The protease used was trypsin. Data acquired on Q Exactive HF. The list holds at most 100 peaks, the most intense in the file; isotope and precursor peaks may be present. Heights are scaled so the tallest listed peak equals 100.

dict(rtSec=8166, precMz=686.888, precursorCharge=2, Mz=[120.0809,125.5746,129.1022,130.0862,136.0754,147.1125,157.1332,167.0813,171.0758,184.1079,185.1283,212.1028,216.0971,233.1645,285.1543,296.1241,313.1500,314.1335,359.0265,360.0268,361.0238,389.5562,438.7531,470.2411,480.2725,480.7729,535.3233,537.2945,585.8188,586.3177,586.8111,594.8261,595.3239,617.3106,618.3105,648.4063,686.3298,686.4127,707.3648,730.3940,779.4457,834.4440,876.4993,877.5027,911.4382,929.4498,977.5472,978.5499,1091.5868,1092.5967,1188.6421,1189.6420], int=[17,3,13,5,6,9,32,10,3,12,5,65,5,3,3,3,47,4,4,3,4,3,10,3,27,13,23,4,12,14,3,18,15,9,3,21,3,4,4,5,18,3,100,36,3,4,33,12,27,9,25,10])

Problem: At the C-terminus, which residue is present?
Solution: K, lysine.

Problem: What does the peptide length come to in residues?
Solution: Peptide length = 13 residues.

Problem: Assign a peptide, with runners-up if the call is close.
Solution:
1. AIPNTPMLGAFIK	99%

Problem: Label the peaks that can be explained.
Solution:
120.0809	F immonium
129.1022	y1-H2O
130.0862	y1-NH3
147.1125	y1
157.1332	a2
184.1079	int PN-CO
185.1283	b2
212.1028	int PN
216.0971	int NT
313.1500	int PNT
438.7531	y8^2
470.2411	int PMLGA
480.2725	y9-H2O^2
480.7729	y9-H2O^2 13C
535.3233	y5
537.2945	y10-H2O^2
585.8188	y11-H2O^2
586.3177	y11-H2O^2 13C
594.8261	y11^2
595.3239	y11^2 13C
617.3106	int PMLGAF
618.3105	int PMLGAF 13C
648.4063	y6
779.4457	y7
876.4993	y8
877.5027	y8 13C
977.5472	y9
978.5499	y9 13C
1091.5868	y10
1092.5967	y10 13C
1188.6421	y11
1189.6420	y11 13C

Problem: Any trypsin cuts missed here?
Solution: No.

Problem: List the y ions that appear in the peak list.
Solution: y1, y5, y6, y7, y8, y9, y10 and y11.

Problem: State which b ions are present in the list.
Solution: b2.